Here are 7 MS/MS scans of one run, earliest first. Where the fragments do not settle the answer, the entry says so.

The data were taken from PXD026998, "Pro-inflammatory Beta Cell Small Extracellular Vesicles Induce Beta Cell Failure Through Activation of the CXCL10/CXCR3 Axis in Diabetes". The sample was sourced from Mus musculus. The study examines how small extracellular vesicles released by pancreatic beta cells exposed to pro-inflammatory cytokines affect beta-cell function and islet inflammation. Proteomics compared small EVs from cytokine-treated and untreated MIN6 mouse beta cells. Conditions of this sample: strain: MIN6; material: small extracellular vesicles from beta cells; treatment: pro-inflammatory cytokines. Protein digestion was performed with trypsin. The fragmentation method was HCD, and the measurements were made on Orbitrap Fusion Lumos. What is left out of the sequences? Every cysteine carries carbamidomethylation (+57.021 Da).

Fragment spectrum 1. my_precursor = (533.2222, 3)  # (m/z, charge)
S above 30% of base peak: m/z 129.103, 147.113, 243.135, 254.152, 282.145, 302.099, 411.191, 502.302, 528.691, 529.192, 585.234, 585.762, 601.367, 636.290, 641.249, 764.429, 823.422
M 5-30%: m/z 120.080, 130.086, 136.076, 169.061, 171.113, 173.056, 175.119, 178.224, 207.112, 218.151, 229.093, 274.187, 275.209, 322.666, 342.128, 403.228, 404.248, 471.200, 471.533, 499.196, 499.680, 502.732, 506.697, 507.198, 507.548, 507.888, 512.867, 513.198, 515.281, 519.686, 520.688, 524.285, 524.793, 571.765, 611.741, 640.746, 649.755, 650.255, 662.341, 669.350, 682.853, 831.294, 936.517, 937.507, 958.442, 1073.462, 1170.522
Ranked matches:
1. EGLELPEDEEEKK, carrying an iron(III) ion in place of three protons (+52.911 Da) at an undetermined site [90%]
Identified fragments:
mz,ion
129.10,y1-H2O
130.09,y1-NH3
147.11,y1
169.06,b2-H2O
275.21,y2
282.15,b3-H2O
322.67,y5-H2O^2
411.19,b4-H2O
471.20,y11^3
471.53,y11^3 isotope
515.28,y4-H2O
519.69,y8-H2O^2
528.69,y8^2
529.19,y8^2 isotope
585.23,y9^2
640.75,y10-H2O^2
641.25,y10-NH3^2
649.76,y10^2
650.26,y10^2 isotope
662.34,y5

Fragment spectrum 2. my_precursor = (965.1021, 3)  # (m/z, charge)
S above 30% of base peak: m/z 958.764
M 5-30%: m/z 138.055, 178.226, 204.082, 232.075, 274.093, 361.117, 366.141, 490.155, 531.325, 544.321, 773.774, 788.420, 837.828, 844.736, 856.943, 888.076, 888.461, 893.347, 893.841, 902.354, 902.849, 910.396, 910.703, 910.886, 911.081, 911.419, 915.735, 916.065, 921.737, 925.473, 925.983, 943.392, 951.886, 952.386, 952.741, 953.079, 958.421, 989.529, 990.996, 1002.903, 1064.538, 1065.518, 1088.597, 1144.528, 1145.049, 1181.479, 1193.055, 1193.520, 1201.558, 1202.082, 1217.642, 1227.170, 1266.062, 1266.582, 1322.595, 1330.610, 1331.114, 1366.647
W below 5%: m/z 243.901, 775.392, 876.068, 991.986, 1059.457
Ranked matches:
1. CAEENCFMHHTEKEVTLEDRLDK via the M+2 peak [99%]
Identified fragments:
mz,ion
204.08,a2
232.08,b2
361.12,b3
490.16,b4
531.33,y4
773.77,b12^2
775.39,y6
788.42,y13^2
837.83,b13^2
856.94,y14^2
888.46,y7
893.35,b14-H2O^2
893.84,b14-NH3^2
902.35,b14^2
902.85,b14^2 isotope
911.08,y22^3
911.42,y22^3 isotope
925.47,y15^2
925.98,y15^2 isotope
951.89,b15^2
952.39,b15^2 isotope
958.42,precursor-H2O^3
958.76,precursor-NH3^3
989.53,y8
991.00,y16^2
1064.54,y17^2
1088.60,y9
1144.53,y18^2
1193.06,y19-NH3^2
1201.56,y19^2
1217.64,y10
1266.06,y20^2
1330.61,y21^2
1331.11,y21^2 isotope

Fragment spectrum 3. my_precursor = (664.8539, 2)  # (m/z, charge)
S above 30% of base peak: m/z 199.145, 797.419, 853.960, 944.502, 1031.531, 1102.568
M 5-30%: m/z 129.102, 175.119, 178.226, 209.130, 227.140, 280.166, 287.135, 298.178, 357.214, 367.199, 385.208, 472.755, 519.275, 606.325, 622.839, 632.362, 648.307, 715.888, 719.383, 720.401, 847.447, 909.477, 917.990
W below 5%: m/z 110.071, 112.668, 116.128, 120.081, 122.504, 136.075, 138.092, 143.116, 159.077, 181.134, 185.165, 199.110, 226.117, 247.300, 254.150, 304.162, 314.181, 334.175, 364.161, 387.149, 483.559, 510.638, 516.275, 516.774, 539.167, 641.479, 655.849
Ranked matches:
1. [+26.0157]-VTASPQSLCALR [80%]
Identified fragments:
mz,ion
159.08,AS internal
175.12,y1
199.15,a2
209.13,b2-H2O
226.12,PQ internal
227.14,b2
280.17,b3-H2O
298.18,b3
357.21,a4
367.20,b4-H2O
385.21,b4
472.76,y8^2
516.28,y9^2
516.77,y9^2 isotope
519.28,y4
632.36,y5
655.85,precursor-H2O^2
719.38,y6
847.45,y7
944.50,y8
1031.53,y9
1102.57,y10

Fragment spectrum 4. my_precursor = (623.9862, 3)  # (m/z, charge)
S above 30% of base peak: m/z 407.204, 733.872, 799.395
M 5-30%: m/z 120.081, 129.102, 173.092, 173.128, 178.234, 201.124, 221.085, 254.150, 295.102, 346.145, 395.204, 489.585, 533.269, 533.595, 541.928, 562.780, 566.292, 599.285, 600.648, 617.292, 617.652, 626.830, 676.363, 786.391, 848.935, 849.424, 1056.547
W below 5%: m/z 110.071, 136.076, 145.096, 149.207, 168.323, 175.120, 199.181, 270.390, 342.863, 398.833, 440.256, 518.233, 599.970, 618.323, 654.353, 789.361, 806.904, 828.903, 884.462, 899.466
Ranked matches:
1. ATVMDVKPVDFRDYGR via the M+1 peak [99%]
Identified fragments:
mz,ion
120.08,imm F
136.08,imm Y
145.10,a2
173.09,b2
173.13,TV-CO internal
175.12,y1
201.12,TV internal
254.15,b3-H2O
346.15,VMD internal
395.20,y3
407.20,y6^2
518.23,b5
533.27,y13^3
562.78,y9^2
566.29,y14^3
599.29,b6-H2O
599.97,y15^3
617.29,b6
617.65,precursor-H2O^3
618.32,y10-NH3^2
626.83,y10^2
676.36,y11^2
733.87,y12^2
799.40,y13^2
848.94,y14^2
899.47,y15^2
1056.55,b10

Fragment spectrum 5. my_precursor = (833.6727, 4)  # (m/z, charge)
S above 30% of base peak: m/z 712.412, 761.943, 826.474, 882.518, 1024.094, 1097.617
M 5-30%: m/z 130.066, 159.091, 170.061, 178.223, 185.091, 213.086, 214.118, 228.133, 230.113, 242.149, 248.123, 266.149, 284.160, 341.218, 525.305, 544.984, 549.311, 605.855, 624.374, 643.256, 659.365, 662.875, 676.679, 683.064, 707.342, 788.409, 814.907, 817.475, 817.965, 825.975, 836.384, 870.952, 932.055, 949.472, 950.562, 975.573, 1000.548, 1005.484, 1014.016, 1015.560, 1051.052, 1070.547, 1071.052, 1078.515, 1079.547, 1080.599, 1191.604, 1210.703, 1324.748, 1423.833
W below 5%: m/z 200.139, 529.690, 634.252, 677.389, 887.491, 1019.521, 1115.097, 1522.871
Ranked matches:
1. IVKPN[+0.9840]GEKPDEFESGISQALLELEMNSDLK [35%]
2. IVKPNGEKPDEFESGISQALLELEMNSDLK via the M+1 peak [15%]
3. IVKPNGEKPDEFESGISQ[+0.9840]ALLELEMNSDLK [5%]
Identified fragments, taking the likeliest candidate:
mz,ion
676.68,b19^3
707.34,y6
814.91,b15^2
836.38,y7
949.47,y8
1071.05,b20^2
1078.52,y9
1191.60,y10

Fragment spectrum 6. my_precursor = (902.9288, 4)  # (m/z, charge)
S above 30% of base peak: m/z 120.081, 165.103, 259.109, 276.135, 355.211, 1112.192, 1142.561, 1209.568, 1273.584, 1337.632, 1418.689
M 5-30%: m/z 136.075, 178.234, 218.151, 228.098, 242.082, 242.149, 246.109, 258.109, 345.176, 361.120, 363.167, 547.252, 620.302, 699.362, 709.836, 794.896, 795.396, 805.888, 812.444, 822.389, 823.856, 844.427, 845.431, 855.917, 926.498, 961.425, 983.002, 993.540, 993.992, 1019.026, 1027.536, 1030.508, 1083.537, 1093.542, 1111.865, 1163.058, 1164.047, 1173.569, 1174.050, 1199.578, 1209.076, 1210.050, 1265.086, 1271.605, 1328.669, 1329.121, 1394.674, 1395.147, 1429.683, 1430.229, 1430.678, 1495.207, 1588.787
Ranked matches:
1. FQSSAVMALQEACEAYLVGLFEDTNLCAIHAK and a sodium ion in place of a proton (+21.982 Da), position not fixed by the fragments [90%]
Identified fragments:
mz,ion
120.08,imm F
136.08,imm Y
218.15,y2
228.10,SSA-H2O internal
242.15,LQ internal
246.11,SSA internal
258.11,QE internal
259.11,b2-NH3
276.14,b2
345.18,SSAV internal
355.21,y3
361.12,EAC internal
363.17,b3
620.30,b6
699.36,y6
709.84,y12^2
794.90,y14^2
795.40,y14^2 isotope
812.44,y7
822.39,b8
844.43,y15^2
926.50,y8
1027.54,y9
1093.54,y19^2
1111.87,y30^3
1112.19,y30^3 isotope
1142.56,y10
1173.57,y20^2
1209.08,y21^2
1209.57,y21^2 isotope
1265.09,y22-NH3^2
1271.61,y11
1273.58,y22^2
1329.12,y23-NH3^2
1337.63,y23^2
1418.69,y12
1429.68,y25^2
1495.21,y26^2
1588.79,y14

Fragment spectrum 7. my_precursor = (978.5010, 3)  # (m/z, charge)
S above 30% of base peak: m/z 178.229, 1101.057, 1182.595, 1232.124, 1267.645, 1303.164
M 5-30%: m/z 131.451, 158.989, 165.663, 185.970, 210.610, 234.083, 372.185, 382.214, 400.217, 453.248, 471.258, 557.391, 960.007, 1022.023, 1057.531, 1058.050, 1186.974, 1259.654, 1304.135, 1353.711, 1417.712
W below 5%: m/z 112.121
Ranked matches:
1. VGATAAVYSAAILEYLTAEVLELAGNASK with a calcium ion in place of two protons (+37.947 Da); the site is not settled [40%]
Identified fragments:
mz,ion
382.21,b5-H2O
400.22,b5
453.25,b6-H2O
471.26,b6
1022.02,y19^2
1057.53,y20^2
1101.06,y21^2
1182.60,y22^2
1232.12,y23^2
1267.65,y24^2
1303.16,y25^2
1417.71,y28^2